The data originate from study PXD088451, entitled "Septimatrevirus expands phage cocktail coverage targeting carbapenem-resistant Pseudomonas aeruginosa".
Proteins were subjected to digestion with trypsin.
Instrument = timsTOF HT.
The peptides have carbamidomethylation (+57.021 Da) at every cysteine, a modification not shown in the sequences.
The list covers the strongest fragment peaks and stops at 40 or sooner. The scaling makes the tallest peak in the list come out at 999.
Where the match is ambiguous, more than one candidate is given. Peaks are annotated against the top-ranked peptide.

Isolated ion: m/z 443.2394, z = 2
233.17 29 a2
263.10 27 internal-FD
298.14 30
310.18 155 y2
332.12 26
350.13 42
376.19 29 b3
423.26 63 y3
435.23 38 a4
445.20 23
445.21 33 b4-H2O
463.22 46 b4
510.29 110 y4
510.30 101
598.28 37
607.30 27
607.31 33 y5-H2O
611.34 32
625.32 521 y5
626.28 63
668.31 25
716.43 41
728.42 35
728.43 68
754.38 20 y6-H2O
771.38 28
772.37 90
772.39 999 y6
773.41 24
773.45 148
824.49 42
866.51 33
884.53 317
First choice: IFDSLYK (99%)
Calculated mass: 884.4644 Da; Error: -0.1 ppm; Intensity explained: 63%; Backbone bonds with an ion: 5 of 6; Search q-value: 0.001